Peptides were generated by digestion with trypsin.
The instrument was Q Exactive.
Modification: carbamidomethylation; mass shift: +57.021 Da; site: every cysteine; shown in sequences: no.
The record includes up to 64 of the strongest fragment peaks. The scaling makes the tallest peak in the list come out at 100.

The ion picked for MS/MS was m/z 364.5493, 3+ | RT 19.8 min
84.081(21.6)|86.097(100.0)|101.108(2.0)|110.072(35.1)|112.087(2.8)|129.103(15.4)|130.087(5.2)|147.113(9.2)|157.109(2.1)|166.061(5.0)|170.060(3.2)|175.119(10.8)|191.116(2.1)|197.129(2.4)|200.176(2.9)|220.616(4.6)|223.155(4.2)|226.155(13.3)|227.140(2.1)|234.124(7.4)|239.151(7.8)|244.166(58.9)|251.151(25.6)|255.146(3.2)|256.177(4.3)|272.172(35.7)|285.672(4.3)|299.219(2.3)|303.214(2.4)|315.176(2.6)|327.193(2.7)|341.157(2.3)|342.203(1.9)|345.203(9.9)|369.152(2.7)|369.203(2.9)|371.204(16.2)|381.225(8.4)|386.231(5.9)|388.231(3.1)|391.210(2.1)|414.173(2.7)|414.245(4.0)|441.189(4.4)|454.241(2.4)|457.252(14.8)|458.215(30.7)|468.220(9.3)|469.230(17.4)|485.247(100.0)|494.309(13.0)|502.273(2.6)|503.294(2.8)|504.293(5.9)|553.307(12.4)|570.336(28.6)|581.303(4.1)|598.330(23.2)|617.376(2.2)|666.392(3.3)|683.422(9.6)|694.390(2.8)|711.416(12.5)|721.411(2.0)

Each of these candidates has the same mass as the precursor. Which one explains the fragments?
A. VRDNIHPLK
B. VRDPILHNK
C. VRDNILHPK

Option: C; peptide: VRDNILHPK. Compare the matched b and y ions: 6 for A, 3 for B and 10 for C.

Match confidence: 99%
Matched peaks: 84.081: immonium K-NH3, 86.097: immonium L/I, 101.108: immonium K, 110.072: immonium H, 112.087: immonium R-NH3, 129.103: y(1)-H2O, 130.087: y(1)-NH3, 147.113: y(1), 191.116: y(3)++, 223.155: LH-CO internal, 226.155: y(2)-H2O, 227.140: y(2)-NH3, 234.124: b(4)-H2O++, 239.151: b(2)-NH3, 244.166: y(2), 251.151: LH internal, 256.177: b(2), 371.204: b(3), 381.225: y(3), 457.252: a(4), 468.220: b(4)-NH3, 485.247: b(4), 494.309: y(4), 570.336: a(5), 581.303: b(5)-NH3, 598.330: b(5), 683.422: a(6), 694.390: b(6)-NH3, 711.416: b(6)